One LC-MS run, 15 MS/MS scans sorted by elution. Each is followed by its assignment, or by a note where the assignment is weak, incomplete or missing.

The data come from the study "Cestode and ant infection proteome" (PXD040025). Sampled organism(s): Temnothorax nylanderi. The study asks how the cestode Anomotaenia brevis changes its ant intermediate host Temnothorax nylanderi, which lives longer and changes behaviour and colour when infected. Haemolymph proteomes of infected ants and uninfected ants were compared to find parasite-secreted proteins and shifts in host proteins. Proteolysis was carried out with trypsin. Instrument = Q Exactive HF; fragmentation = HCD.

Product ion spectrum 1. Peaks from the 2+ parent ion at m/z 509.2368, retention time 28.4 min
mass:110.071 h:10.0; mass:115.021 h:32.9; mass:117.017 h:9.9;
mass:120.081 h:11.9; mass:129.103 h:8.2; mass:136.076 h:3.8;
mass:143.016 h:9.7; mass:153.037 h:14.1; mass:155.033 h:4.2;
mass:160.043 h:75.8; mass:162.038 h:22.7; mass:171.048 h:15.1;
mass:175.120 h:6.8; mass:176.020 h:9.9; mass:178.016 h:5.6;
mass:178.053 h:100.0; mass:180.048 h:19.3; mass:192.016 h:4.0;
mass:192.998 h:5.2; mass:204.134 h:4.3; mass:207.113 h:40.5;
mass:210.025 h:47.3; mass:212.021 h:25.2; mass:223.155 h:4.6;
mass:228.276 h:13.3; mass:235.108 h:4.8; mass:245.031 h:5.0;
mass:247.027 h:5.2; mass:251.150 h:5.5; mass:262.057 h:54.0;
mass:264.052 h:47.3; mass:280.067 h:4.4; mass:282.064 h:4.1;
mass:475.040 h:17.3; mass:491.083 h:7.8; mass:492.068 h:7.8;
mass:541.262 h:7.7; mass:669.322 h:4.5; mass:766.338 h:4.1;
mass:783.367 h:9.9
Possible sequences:
* SFNGASSYGK (80%)
* something else (20%)
Annotated peaks:
120.081	imm F
129.103	y1-18
136.076	imm Y
204.134	y2
207.113	a2
235.108	b2
541.262	y5
669.322	y7
766.338	y8-17
783.367	y8

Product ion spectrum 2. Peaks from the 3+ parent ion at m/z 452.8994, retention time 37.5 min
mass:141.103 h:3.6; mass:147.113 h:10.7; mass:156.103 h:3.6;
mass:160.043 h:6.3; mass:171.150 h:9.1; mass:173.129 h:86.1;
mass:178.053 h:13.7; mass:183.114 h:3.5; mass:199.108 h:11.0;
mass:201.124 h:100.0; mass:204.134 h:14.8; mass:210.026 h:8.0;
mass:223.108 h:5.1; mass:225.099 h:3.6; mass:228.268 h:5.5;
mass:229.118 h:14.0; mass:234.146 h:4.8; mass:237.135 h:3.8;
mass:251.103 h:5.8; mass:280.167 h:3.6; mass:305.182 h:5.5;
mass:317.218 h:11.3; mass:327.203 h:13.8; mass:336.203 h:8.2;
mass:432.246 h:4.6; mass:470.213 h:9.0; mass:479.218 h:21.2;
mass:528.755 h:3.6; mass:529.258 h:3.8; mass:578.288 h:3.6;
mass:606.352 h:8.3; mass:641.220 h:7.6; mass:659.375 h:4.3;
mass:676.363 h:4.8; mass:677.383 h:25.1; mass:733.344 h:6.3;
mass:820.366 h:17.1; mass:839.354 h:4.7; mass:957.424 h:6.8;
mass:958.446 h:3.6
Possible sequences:
* SIVVHSGEDDLGK via the M+1 peak (99%)
Modifications: none
Chemical formula: C57H94N16O22
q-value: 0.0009
Annotated peaks:
147.113	y1
173.129	a2
183.114	b2-18
201.124	b2
204.134	y2
225.099	int HS
229.118	int DL
237.135	int VH
317.218	y3
336.203	int VVH
432.246	y4
470.213	y9-18^2
479.218	y9^2
528.755	y10^2
529.258	y5-18
578.288	y11^2
733.344	y7
820.366	y8
957.424	y9

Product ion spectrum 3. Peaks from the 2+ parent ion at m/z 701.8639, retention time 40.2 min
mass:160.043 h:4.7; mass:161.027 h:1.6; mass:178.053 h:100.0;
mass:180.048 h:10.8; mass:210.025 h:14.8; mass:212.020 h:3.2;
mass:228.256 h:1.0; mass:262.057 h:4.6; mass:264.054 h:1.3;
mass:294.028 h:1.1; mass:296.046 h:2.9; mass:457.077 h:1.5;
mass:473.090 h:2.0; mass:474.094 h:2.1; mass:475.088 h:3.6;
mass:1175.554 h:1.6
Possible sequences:
* KVESDIGEIEQR (60%)
* something else (40%)
Annotated peaks:
1175.554	y10

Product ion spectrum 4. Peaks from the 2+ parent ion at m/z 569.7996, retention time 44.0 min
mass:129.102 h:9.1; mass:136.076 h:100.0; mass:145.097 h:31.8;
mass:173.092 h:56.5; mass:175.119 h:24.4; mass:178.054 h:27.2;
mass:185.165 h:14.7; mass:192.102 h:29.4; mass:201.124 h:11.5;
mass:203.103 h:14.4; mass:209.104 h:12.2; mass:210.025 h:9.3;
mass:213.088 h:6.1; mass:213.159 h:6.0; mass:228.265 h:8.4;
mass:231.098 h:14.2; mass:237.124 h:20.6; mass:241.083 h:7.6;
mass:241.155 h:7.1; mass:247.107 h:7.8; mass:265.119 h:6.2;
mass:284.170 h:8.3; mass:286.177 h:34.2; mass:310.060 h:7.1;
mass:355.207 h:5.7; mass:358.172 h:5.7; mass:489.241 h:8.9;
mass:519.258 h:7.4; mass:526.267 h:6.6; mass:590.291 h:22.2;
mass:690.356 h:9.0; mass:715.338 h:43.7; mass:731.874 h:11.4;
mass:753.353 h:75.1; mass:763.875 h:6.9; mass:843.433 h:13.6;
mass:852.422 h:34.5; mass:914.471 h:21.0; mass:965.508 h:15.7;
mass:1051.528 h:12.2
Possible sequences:
* TALVYAQTDR via the M+1 peak (99%)
Modifications: none
Chemical formula: C49H80N14O17
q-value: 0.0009
From protein: 1,4-alpha-glucan branching enzyme (LOC112459795, A0A6J1QC27)
Annotated peaks:
136.076	imm Y
145.097	a2
173.092	b2
175.119	y1
185.165	int LV-28
213.159	int LV
286.177	b3
519.258	y4
590.291	y5
753.353	y6
852.422	y7
965.508	y8

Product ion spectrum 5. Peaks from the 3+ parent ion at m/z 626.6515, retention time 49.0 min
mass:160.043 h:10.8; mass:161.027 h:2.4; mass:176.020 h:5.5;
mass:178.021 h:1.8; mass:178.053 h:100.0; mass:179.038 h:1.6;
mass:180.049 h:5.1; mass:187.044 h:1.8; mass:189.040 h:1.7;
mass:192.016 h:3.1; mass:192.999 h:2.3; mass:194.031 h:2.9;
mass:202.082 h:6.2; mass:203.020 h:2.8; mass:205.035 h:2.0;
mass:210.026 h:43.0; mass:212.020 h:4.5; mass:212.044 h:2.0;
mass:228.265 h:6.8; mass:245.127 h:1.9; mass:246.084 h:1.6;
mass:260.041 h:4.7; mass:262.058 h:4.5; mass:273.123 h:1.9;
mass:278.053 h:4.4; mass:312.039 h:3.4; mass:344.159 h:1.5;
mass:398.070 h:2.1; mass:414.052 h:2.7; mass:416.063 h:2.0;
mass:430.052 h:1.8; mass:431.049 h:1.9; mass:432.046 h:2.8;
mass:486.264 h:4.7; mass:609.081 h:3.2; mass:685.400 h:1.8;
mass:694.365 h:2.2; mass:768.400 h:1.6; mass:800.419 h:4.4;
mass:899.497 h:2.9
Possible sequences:
* SGGAAFSSSNLVDAKPNQK (90%)
Modifications: none
Chemical formula: C79H128N24O29
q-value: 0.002
Peptide ends: one end was not made by the enzyme
Annotated peaks:
202.082	b3
245.127	a4
273.123	b4
344.159	b5
486.264	y4
685.400	y6
694.365	y13^2
800.419	y7
899.497	y8

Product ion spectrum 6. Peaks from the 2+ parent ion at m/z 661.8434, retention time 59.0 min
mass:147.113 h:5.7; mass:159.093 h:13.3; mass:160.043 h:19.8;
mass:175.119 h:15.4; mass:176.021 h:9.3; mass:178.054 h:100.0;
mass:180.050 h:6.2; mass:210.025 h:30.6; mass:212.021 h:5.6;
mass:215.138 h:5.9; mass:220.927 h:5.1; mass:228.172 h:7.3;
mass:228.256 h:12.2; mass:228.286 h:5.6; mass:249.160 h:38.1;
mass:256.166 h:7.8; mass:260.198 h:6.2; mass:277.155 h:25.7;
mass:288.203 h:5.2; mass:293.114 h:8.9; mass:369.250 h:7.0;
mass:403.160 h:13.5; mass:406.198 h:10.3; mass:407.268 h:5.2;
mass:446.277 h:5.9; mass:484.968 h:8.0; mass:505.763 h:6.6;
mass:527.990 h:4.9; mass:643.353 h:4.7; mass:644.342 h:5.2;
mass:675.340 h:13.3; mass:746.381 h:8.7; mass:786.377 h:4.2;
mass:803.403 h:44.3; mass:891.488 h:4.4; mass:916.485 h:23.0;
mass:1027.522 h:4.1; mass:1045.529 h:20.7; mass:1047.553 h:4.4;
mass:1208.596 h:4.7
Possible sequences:
* IYEIGAGSNEIR via the M+1 peak (99%)
Modifications: none
Chemical formula: C57H92N16O20
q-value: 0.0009
Annotated peaks:
175.119	y1
249.160	a2
277.155	b2
288.203	y2
293.114	int YE
406.198	b3
675.340	y6
746.381	y7
786.377	y8-17
803.403	y8
916.485	y9
1027.522	y10-18
1045.529	y10
1208.596	y11

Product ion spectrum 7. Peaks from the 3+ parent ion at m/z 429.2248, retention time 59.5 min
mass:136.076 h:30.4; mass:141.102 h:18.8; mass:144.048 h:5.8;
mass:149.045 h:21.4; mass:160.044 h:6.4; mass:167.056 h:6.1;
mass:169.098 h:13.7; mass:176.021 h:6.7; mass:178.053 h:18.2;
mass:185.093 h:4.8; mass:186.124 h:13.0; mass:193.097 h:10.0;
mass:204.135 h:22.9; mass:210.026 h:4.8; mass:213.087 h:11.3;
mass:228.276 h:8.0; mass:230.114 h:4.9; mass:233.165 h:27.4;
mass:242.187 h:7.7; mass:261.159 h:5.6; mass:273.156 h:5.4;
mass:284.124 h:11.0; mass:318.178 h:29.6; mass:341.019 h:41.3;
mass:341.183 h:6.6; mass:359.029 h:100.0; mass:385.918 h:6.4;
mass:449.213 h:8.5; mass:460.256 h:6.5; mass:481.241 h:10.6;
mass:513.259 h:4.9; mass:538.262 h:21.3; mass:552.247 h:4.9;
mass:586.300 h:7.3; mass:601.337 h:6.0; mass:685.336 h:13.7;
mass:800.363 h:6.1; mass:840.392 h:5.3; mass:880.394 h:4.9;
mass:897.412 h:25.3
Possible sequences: unidentified

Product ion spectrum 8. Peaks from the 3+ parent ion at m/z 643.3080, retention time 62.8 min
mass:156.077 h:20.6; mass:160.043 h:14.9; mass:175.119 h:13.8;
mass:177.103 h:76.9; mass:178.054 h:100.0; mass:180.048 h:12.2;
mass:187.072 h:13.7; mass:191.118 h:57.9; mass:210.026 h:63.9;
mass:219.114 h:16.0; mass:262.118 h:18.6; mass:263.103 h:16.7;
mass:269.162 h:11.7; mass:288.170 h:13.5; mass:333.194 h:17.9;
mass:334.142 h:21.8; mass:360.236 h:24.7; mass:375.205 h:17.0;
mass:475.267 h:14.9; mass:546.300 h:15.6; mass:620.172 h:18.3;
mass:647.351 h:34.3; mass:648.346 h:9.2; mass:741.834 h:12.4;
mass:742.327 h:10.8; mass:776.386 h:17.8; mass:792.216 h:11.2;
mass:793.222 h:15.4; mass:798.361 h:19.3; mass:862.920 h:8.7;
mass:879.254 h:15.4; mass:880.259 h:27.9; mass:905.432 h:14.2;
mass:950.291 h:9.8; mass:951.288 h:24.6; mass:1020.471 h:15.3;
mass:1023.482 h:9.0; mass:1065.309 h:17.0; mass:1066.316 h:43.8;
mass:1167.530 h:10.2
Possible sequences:
* [+57.0215]-FKLGEEFDEETADGRK (60%)
* FK[+57.0215]LGEEFDEETADGRK (10%)
* something else (30%)
The site of the modification is ambiguous.
Annotated peaks for the first candidate:
177.103	a1
333.194	b2
360.236	y3
475.267	y4
546.300	y5
647.351	y6
741.834	y13^2
776.386	y7
798.361	y14^2
905.432	y8
1020.471	y9
1023.482	b8
1167.530	y10

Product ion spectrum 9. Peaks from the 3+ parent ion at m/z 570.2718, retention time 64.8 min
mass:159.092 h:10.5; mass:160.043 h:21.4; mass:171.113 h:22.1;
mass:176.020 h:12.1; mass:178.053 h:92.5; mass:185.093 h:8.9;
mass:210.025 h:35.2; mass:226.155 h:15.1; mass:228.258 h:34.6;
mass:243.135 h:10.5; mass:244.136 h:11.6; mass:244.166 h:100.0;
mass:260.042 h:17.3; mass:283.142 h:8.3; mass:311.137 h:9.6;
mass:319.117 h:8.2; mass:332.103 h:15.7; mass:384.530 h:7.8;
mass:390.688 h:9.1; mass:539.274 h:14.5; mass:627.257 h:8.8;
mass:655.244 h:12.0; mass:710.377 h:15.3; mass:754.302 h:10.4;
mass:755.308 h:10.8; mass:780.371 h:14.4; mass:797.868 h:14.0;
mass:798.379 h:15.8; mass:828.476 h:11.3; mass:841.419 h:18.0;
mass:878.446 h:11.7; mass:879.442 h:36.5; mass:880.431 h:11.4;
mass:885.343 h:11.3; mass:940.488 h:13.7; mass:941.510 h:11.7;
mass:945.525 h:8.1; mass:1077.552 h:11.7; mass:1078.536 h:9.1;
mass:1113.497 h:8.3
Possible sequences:
* LGNC[+57.0215]WHVMTTTYPK via the M+1 peak (99%)
Modifications: carbamidomethylation on C4
Chemical formula: C76H114N20O21S2
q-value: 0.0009
Annotated peaks:
159.092	imm W
171.113	b2
226.155	y2-18
244.166	y2
332.103	int GNC[+57.0215]
539.274	y9^2
710.377	y6
797.868	y13^2
841.419	y7
940.488	y8
1077.552	y9

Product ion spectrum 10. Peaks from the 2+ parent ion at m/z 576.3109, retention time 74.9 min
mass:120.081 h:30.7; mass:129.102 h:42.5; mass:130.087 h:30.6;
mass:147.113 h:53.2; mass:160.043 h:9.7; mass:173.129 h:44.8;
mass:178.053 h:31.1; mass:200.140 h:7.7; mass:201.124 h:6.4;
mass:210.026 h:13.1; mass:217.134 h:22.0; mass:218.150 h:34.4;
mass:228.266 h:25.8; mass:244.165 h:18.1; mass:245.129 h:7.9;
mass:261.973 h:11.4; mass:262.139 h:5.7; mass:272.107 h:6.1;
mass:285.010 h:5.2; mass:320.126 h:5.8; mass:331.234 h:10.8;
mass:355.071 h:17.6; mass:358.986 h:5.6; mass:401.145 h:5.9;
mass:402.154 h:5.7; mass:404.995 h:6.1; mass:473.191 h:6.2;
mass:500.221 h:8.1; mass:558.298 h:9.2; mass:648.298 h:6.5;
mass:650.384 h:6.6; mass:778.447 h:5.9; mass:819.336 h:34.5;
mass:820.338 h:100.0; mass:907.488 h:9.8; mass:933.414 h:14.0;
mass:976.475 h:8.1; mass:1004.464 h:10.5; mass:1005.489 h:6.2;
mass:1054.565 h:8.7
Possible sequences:
* PFEQAAFTLK (99%)
Modifications: none
Chemical formula: C55H82N12O15
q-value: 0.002
Annotated peaks:
120.081	imm F
129.102	y1-18
130.087	y1-17
147.113	y1
217.134	a2
245.129	b2
650.384	y6
778.447	y7
907.488	y8
1054.565	y9

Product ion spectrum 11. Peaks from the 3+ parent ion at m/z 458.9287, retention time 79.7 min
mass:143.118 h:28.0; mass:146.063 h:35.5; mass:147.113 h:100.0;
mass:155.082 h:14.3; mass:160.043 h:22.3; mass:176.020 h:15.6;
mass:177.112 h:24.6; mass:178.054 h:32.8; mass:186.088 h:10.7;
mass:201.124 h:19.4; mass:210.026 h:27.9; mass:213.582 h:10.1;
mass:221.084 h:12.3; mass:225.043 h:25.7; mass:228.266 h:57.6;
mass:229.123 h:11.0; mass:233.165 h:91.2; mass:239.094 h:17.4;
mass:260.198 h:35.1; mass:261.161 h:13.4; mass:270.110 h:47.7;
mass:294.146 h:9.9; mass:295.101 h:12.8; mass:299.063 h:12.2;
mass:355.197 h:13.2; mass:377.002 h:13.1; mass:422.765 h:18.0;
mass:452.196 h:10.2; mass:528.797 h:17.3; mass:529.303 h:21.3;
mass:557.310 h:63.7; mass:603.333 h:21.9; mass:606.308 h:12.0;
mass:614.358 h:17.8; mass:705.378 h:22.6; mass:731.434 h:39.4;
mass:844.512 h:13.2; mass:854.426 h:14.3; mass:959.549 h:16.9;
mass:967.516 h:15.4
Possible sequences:
* FLGPDLKDEVLK via the M+1 peak (99%)
Modifications: none
Chemical formula: C64H104N14O19
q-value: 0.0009
Annotated peaks:
147.113	y1
155.082	int GP
233.165	a2
260.198	y2
261.161	b2
270.110	int GPD
422.765	y7^2
528.797	y9^2
529.303	y9^2 M+1
557.310	y10^2
603.333	y5
731.434	y6
844.512	y7
959.549	y8

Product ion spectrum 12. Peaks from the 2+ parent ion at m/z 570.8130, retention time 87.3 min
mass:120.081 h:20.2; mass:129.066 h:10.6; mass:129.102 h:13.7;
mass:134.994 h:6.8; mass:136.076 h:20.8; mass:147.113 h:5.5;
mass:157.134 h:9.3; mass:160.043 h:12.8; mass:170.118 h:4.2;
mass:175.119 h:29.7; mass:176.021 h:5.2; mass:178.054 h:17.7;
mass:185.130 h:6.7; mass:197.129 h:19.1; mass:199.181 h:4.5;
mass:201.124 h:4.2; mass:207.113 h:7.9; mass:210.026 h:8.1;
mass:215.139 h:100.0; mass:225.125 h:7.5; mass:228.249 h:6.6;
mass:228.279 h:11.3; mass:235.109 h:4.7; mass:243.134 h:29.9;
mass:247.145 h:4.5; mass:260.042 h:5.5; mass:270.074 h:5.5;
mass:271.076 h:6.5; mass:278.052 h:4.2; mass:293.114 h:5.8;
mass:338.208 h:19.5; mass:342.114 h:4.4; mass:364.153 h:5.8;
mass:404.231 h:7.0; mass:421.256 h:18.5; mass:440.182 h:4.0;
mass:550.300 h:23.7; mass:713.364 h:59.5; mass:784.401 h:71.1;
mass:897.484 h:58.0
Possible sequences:
* EILAYEFVR via the M+1 peak (99%)
Modifications: none
Chemical formula: C54H82N12O15
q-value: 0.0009
Annotated peaks:
120.081	imm F
136.076	imm Y
157.134	int LA-28
175.119	y1
185.130	int LA
207.113	int AY-28
215.139	a2
225.125	b2-18
235.109	int AY
243.134	b2
247.145	int FV
293.114	int YE
338.208	b3-18
364.153	int AYE
404.231	y3-17
421.256	y3
440.182	int YEF
550.300	y4
713.364	y5
784.401	y6
897.484	y7

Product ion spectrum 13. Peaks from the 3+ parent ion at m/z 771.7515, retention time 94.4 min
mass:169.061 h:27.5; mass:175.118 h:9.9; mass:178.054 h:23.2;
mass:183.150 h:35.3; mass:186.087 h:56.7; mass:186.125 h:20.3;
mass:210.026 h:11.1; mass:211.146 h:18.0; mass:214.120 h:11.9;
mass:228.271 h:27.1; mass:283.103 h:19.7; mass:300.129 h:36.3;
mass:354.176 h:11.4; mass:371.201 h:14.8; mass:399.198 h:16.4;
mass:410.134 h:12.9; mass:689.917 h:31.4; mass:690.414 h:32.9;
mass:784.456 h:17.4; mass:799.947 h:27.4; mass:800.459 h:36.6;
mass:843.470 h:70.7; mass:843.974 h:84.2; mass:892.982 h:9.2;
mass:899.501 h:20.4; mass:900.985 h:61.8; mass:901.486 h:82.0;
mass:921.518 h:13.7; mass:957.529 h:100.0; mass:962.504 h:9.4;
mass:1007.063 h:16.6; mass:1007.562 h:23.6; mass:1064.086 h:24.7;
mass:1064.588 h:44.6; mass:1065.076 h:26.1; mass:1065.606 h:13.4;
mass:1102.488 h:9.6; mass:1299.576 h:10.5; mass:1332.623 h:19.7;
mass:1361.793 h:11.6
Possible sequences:
* GQNVLDSGYPIRIPVGAETLGR via the M+1 peak (90%)
Modifications: none
Chemical formula: C101H166N30O32
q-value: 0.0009
Annotated peaks:
169.061	b2-17
175.118	y1
183.150	int PI-28
186.087	b2
186.125	int NV-28
211.146	int PI
214.120	int NV
283.103	b3-17
300.129	b3
371.201	a4
399.198	b4
689.917	y13^2
690.414	y13^2 M+1
799.947	y15^2
843.470	y16^2
843.974	y16^2 M+1
899.501	y9
900.985	y17^2
901.486	y17^2 M+1
957.529	y18^2
1007.063	y19^2
1007.562	y19^2 M+1
1064.086	y20^2
1064.588	y20^2 M+1
1361.793	y13-17

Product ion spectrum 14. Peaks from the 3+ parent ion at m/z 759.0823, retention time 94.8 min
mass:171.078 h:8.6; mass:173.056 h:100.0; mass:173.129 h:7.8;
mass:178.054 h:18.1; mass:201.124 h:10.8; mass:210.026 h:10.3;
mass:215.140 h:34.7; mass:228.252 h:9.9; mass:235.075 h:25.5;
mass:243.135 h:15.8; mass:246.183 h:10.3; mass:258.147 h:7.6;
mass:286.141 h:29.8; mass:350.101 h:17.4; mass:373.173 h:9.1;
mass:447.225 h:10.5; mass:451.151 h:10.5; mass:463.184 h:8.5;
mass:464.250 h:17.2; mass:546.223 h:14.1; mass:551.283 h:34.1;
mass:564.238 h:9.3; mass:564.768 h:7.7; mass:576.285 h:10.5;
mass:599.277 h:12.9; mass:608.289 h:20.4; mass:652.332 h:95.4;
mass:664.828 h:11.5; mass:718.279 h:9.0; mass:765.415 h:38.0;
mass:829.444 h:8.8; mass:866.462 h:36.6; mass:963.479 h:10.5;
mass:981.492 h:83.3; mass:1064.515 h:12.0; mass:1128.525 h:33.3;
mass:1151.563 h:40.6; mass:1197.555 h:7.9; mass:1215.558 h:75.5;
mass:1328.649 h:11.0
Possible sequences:
* LENFLLQDRPVVSSMVVAEK via the M+1 peak (50%)
* something else (50%)
Annotated peaks:
215.140	a2
243.135	b2
258.147	y2-18
829.444	y15^2

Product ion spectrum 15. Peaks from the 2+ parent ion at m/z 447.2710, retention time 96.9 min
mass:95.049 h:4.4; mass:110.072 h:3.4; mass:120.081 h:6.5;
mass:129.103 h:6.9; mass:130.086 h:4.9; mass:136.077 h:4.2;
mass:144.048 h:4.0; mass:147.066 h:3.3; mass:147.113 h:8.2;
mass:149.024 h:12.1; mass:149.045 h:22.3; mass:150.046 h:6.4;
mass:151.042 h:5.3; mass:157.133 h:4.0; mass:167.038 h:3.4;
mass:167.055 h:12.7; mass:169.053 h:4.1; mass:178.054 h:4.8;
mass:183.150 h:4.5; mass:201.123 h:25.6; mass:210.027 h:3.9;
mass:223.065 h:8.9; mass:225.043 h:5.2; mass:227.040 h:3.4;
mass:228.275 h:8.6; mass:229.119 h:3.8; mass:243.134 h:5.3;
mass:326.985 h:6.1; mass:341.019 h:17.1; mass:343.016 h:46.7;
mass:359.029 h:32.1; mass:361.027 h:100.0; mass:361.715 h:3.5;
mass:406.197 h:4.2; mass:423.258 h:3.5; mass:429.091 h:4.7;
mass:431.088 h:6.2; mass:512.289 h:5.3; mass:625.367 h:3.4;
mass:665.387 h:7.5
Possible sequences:
* LGPLAFFK via the M+1 peak (85%)
* something else (15%)
Modifications: none
Chemical formula: C46H69N9O9
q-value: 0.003
Annotated peaks:
120.081	imm F
129.103	y1-18
130.086	y1-17
147.113	y1
361.715	y6^2
512.289	y4
625.367	y5